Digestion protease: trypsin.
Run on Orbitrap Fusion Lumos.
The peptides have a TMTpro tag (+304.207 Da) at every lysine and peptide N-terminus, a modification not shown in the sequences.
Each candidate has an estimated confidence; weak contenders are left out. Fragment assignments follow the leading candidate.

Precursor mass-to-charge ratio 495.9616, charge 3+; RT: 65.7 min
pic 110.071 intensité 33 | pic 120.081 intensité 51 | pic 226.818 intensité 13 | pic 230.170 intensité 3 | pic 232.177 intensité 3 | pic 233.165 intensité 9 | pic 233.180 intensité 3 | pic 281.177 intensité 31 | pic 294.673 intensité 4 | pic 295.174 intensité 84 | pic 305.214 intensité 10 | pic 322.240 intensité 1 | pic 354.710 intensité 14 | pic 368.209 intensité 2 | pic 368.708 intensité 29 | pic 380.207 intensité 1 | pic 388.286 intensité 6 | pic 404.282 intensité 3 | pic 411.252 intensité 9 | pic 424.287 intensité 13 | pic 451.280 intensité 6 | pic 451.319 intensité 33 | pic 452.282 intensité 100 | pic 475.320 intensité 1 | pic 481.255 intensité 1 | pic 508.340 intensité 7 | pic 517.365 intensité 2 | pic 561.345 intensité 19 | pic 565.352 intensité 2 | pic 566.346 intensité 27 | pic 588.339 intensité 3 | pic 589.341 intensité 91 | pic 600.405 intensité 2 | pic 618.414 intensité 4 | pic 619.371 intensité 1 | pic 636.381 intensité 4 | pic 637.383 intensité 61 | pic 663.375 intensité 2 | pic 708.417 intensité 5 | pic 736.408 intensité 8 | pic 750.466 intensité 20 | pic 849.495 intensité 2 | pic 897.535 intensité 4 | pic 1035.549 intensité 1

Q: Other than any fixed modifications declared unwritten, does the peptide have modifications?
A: No, none to report.

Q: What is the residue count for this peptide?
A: 7 residues in total.

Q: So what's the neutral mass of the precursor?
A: 1484.863 Da. Working: subtract the proton mass 1.00728 from the m/z, then multiply by 3.

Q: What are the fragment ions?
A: y1 = 451.319; y2 = 566.346; y3 = 637.383; y4 = 750.466; y5 = 897.535; b1 = 452.282; b2 = 589.341; b2^2+ = 295.174; b3 = 736.408; b3^2+ = 368.708; b4 = 849.495; b6 = 1035.549; y3-H2O = 619.371; a1 = 424.287; a2 = 561.345; a3 = 708.417; H immonium = 110.071; F immonium = 120.081; cleaved tag = 305.214

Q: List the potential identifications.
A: FHFIADK, 0.99

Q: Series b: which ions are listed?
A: b1, b2, b3, b4 and b6.

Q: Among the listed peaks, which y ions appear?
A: y1, y2, y3, y4 and y5.